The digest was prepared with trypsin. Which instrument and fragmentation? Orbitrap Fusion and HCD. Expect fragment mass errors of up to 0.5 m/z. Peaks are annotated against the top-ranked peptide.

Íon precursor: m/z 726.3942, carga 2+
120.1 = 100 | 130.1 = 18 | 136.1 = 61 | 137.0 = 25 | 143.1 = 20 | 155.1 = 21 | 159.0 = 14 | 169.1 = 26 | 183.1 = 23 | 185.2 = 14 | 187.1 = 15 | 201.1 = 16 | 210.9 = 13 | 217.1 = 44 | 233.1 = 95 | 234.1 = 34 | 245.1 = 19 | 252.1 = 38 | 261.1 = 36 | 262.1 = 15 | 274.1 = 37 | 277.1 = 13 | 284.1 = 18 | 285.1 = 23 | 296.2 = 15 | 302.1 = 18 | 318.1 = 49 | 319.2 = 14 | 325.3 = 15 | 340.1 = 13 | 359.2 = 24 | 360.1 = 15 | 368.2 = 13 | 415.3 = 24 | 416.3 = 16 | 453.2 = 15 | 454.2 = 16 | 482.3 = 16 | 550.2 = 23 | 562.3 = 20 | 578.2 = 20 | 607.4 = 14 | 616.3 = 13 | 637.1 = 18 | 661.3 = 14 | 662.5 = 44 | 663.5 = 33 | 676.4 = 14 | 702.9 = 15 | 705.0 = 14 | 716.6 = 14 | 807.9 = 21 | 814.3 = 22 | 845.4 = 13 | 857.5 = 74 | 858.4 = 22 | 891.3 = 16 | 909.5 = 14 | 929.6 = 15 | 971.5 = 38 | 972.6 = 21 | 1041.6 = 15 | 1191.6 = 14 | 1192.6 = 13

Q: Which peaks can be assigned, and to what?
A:
y1: 155.1
y2: 252.1
y3: 415.3
y4: 562.3
y5: 661.3
y7: 857.5
y8: 971.5
y10: 1191.6
b2: 261.1
b3: 318.1
b5-NH3: 578.2
a2: 233.1
a4: 453.2
imm F: 120.1
imm Y: 136.1
y7+i: 858.4
y8+i: 972.6
y10+i: 1192.6

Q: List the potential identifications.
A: LFGYNPVVFYPK(+8)
Probability: 99%

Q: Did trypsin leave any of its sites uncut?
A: Missed cleavages: none.